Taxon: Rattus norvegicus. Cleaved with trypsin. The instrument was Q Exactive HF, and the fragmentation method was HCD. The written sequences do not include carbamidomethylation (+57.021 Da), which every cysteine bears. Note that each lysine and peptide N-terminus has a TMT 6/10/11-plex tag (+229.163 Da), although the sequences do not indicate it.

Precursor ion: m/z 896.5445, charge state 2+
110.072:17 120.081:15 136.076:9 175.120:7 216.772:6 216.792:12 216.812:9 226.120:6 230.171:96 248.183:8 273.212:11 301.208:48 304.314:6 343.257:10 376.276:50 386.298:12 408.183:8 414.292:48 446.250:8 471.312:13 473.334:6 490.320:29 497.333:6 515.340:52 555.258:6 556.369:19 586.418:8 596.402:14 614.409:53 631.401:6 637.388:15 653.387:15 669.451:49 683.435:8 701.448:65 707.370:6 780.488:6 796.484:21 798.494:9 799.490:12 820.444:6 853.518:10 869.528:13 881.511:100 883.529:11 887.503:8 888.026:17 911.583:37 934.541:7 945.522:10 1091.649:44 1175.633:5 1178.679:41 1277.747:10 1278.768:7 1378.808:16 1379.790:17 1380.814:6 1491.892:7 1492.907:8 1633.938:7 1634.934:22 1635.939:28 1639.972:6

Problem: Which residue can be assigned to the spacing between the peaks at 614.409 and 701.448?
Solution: They sit 87.039 apart, and that matches serine (S) (residue mass 87.032).

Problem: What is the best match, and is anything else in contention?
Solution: AITVSPIPFFNK, probability 99%

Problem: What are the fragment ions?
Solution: imm. F = 120.081 | whole tag = 230.171 | a1 = 273.212 | b1 = 301.208 | y1 = 376.276 | a2 = 386.298 | b2 = 414.292 | y2 = 490.320 | b3-H2O = 497.333 | b3 = 515.340 | a4 = 586.418 | b4-H2O = 596.402 | b4 = 614.409 | y3 = 637.388 | b5-H2O = 683.435 | b5 = 701.448 | b6-H2O = 780.488 | b6 = 798.494 | y5 = 881.511 | precursor-NH3 2+ = 888.026 | b7 = 911.583 | y7 = 1091.649 | y8 = 1178.679 | y9 = 1277.747 | y10 = 1378.808 | y11 = 1491.892 | y11 iso1 = 1492.907

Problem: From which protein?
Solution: Auxilin (Dnajc6, A0A8I6AMT9), residues 290 to 301.

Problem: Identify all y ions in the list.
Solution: y1, y2, y3, y5, y7, y8, y9, y10 and y11.

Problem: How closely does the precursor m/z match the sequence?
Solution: That is an error of +2.5 ppm, since the calculated m/z is 896.5423.

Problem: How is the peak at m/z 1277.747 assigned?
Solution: The ion at m/z 1277.747 is y9, corresponding to the last 9 residues (VSPIPFFNK), charge 1+.